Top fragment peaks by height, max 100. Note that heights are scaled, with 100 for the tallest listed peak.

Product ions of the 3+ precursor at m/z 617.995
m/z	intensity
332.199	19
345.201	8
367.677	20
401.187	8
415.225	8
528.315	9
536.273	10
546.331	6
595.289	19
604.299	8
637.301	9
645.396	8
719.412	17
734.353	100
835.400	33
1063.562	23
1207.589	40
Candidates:
* TILFAVPGAFTPTC[Propionamide]SQK 0.35
* something unlisted 0.65
Peak identities: 332.199: int(LFA), 367.677: y6++, 528.315: b5-H2O, 546.331: b5, 595.289: y11-H2O++, 604.299: y11++, 637.301: y5, 645.396: b6, 734.353: y6, 835.400: y7, 1207.589: y11

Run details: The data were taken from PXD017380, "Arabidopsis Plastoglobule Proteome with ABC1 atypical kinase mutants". Origin (species): Arabidopsis thaliana. Sample details: strain: Col-0; time: 2.5 weeks growth; medium: soil, 16 hour photoperiod. Proteolysis was carried out with trypsin. The mass spectrometer used for acquisition was Q Exactive.